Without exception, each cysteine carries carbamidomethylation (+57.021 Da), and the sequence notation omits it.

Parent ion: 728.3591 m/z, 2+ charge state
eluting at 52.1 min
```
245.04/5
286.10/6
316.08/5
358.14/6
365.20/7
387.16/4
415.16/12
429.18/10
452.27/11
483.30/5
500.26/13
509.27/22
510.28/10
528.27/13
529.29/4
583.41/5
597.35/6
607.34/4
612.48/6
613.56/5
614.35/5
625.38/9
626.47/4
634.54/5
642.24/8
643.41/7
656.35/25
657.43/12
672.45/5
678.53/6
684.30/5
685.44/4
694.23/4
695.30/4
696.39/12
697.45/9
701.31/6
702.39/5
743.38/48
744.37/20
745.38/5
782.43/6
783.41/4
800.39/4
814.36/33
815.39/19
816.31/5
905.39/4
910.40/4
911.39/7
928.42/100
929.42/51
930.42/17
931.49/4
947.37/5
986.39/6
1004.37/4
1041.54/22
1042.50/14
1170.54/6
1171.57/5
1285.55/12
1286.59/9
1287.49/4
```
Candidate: VADEINASFGSFAK
Confidence: near certain, 99%
Calculated mass: 1454.7042 Da
Matched intensity: 77%
Bonds covered: 10 of 13
Precursor neutral mass: 1454.704 Da
Residues the ladder does not order: V1-A2, F12-K14
Peaks accounted for: 286.10 b(3), 365.20 y(3), 387.16 a(4), 415.16 b(4), 452.27 y(4), 500.26 a(5), 509.27 y(5), 528.27 b(5), 529.29 b(5) isotope, 614.35 a(6), 625.38 b(6)-NH3, 626.47 b(6)-NH3 isotope, 642.24 b(6), 656.35 y(6), 657.43 y(6) isotope, 695.30 b(7)-H2O, 696.39 b(7)-NH3, 743.38 y(7), 744.37 y(7) isotope, 782.43 b(8)-H2O, 800.39 b(8), 814.36 y(8), 815.39 y(8) isotope, 910.40 y(9)-H2O, 911.39 y(9)-NH3, 928.42 y(9), 929.42 y(9) isotope, 947.37 b(9), 986.39 b(10)-H2O, 1004.37 b(10), 1041.54 y(10), 1042.50 y(10) isotope, 1170.54 y(11), 1171.57 y(11) isotope, 1285.55 y(12), 1286.59 y(12) isotope

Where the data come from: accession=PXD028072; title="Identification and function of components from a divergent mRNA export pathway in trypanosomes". In terms of species, the sample is from Trypanosoma cruzi Dm28c. The study looks for protein interactors of the mRNA export factors TcSub2 and TceIF4AIII in Trypanosoma cruzi, to find new parts of the trypanosome mRNA maturation and export machinery. Each bait purification is paired with a wild-type control purification. Sample details: strain: Dm28c; genotype: wild type. Digest: trypsin. Acquisition instrument: LTQ Orbitrap XL ETD. Fragment tolerance: 0.5 m/z.